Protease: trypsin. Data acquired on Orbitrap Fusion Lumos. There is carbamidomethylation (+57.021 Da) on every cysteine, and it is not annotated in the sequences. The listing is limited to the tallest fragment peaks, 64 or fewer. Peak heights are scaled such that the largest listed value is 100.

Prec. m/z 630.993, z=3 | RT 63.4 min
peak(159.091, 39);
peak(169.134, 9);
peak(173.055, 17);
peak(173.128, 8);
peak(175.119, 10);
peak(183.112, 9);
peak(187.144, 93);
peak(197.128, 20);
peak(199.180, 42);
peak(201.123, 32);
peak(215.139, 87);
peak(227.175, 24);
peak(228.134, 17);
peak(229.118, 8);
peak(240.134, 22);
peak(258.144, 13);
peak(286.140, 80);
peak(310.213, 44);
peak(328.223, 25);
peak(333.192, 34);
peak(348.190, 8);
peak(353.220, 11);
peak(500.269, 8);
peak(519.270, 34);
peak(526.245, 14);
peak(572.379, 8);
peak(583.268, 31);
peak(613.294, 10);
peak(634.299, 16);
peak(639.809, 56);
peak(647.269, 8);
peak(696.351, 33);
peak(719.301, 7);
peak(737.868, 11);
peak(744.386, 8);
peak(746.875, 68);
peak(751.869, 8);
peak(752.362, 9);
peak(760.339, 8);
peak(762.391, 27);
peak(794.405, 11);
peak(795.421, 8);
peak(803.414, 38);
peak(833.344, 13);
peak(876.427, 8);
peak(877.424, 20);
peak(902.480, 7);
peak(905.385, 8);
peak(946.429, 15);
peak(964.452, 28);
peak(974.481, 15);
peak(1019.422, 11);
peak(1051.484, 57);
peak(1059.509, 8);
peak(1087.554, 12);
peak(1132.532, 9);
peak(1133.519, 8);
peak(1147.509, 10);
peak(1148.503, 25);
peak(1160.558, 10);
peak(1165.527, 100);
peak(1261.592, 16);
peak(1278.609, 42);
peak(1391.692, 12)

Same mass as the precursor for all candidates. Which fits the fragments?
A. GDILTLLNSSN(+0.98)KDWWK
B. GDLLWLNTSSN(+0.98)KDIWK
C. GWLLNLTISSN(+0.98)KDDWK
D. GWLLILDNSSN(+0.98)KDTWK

It's A: GDILTLLNSSN(+0.98)KDWWK.

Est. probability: 99%
Identified fragments:
1165.527 y9
187.144 internal LT-28
215.139 internal LT
286.140 b3
746.875 y12(2+)
1051.484 y8
639.809 y10(2+)
310.213 internal ILT-18
199.180 internal IL-28
1278.609 y10
159.091 W immonium
803.414 y13(2+)
333.192 y2
519.270 y3
696.351 y11(2+)
201.123 internal DI-28
583.268 y9(2+)
964.452 y7
762.391 y5
1148.503 y9-17
328.223 internal ILT
227.175 internal IL
877.424 y6
197.128 internal LT-18
173.055 b2
228.134 internal LN
634.299 y4
1261.592 y10-17
526.245 y8(2+)
258.144 a3
1391.692 y11
794.405 y13-18(2+)
737.868 y12-18(2+)
1147.509 y9-18
229.118 internal DI
500.269 b5
744.386 y5-18